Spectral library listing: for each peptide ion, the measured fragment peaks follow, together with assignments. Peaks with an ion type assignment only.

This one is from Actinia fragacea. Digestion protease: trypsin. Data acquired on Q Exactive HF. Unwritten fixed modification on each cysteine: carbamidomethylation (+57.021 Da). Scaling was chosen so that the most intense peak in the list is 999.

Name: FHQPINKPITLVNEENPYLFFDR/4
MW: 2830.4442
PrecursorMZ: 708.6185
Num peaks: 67
102.055 296 immonium E
110.071 73 immonium H
120.081 173 immonium F
136.075 114 immonium Y
175.118 352 y1
183.149 106 internal-PI-CO
187.143 130 internal-IT-CO
211.143 50 internal-PI
214.118 40 internal-VN
215.138 114 internal-IT
216.097 93 internal-NE-CO
226.081 115 internal-NE-H2O
226.118 37 internal-QP
233.128 362 internal-PY-CO
241.081 48 internal-EE-H2O
244.092 164 internal-NE
257.139 62 a2
259.092 46 internal-EE
261.122 179 internal-PY
266.125 43 internal-HQ
273.118 40 y2-NH3
277.154 33 internal-YL
285.134 846 b2
290.144 53 y2
294.180 45 internal-PIT-H2O
312.190 53 internal-PIT
343.160 38 internal-VNE
355.124 57 internal-NEE-H2O
373.133 91 internal-NEE
374.206 66 internal-PYL
396.164 44 b3-NH3
413.191 777 b3
420.187 58 y3-NH3
425.274 41 internal-PITL
437.213 286 y3
453.279 72 internal-PINK
479.243 337 y7++
487.176 47 internal-NEEN
538.303 41 b9++
567.253 32 y4-NH3
579.822 50 b10-H2O++
584.280 833 y4
588.826 82 b10++
623.325 91 b5
636.364 69 b11-H2O++
645.369 199 b11++
694.902 153 b12++
697.364 999 y5
737.370 79 b6
751.923 74 b13++
752.426 91 b13++ isotope
807.931 32 b14-NH3++
808.432 37 b14-NH3++ isotope
816.445 136 b14++
860.427 402 y6
865.463 62 b7
880.966 115 b15++
881.468 136 b15++ isotope
929.475 74 b16-NH3++
937.988 158 b16++
938.487 203 b16++ isotope
957.479 846 y7
1071.522 229 y8
1075.597 38 b9
1200.557 40 y9
1388.801 66 b12
1389.803 67 b12 isotope
Probability correct: 0.99

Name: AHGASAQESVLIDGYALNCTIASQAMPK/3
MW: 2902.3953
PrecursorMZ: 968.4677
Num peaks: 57
101.071 127 immonium Q
129.102 90 y1-H2O
136.075 400 immonium Y
147.112 129 y1
209.103 97 b2
226.154 119 y2-H2O
244.165 999 y2
275.080 71 internal-NC
286.138 66 internal-IDG
287.134 89 internal-SAQ
292.128 53 internal-GYA
299.170 52 internal-ALN
336.117 92 internal-DGY
342.200 65 internal-LID
358.170 71 y7-NH3++
375.204 246 y3
407.154 117 internal-DGYA
411.176 156 b9-H2O++
420.184 68 b9++
446.241 130 y4
460.713 300 b10-H2O++
469.718 130 b10++
489.210 63 internal-LNCT
495.228 77 b6
526.259 215 b11++
574.298 126 y5
582.802 109 b12++
623.286 122 b7
661.332 280 y6
668.823 120 b14++
732.368 440 y7
750.355 60 b15++
752.327 161 b8
785.874 85 b16++
821.351 169 b9-H2O
839.362 148 b9
845.451 223 y8
920.420 326 b10-H2O
938.429 465 b10
946.500 262 y9
1051.513 532 b11
1106.530 300 y10
1164.597 266 b12
1203.544 55 y11-NH3
1220.572 517 y11
1279.621 133 b13
1316.629 62 y12-NH3
1333.659 275 y12
1336.646 228 b14
1387.659 50 y13-NH3
1404.692 220 y13
1499.711 124 b15
1570.746 140 b16
1624.770 59 y15
1683.814 53 b17
1739.806 89 y16
1740.804 105 y16 isotope
Probability correct: 0.90

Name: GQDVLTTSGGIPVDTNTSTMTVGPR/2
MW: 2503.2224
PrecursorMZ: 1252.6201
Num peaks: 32
215.102 25 internal-DV
284.086 14 b3-NH3
301.113 69 b3
329.192 86 y3
372.187 49 a4
400.181 52 b4
485.269 20 a5
513.266 34 b5
529.307 21 y5
596.299 17 b6-H2O
614.311 37 b6
660.351 20 y6
697.350 30 b7-H2O
738.355 33 y14++
784.379 22 b8-H2O
848.424 29 y8
898.421 28 b10-H2O
916.430 47 b10
949.477 18 y9
1011.506 41 b11-H2O
1029.512 47 b11
1063.523 18 y10
1164.561 120 y11
1279.582 66 y12
1457.693 35 y14-H2O
1475.711 999 y14
1588.783 51 y15
1645.820 66 y16
1702.837 122 y17
1789.875 92 y18
1890.900 63 y19
1991.974 66 y20
Probability correct: 0.99

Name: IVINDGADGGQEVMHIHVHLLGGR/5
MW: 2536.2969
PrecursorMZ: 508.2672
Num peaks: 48
101.071 284 immonium Q
102.055 253 immonium E
104.053 230 immonium M
110.071 499 immonium H
145.060 196 internal-DG-CO
159.076 156 internal-AD-CO
173.055 254 internal-DG
175.119 122 y1
185.164 655 a2
186.086 110 internal-GQ
187.071 169 internal-AD
201.123 999 internal-EV-CO
213.159 585 b2
223.154 110 internal-HI-CO
228.134 190 internal-IN
229.118 257 internal-EV
230.077 261 internal-ND
251.149 170 internal-HI
269.105 140 internal-MH
287.097 154 internal-NDG
289.161 217 y3
326.243 118 b3
326.697 321 y6++
343.160 150 internal-IND
358.134 113 internal-NDGA
376.230 108 y7++
400.181 210 internal-INDG
402.245 426 y4
440.286 235 b4
444.759 184 y8++
501.301 222 y9++
515.328 450 y5
555.310 278 b5
561.322 368 y10-NH3++
561.632 111 y15+++
569.830 458 y10++
580.639 308 y16+++
595.307 104 b6-NH3
612.332 224 b6
618.981 230 y17+++
635.351 639 y11++
652.386 476 y6
684.885 501 y12++
740.403 194 y13-H2O++
749.406 472 y13++
751.454 240 y7
888.512 560 y8
1001.595 151 y9
Probability correct: 0.99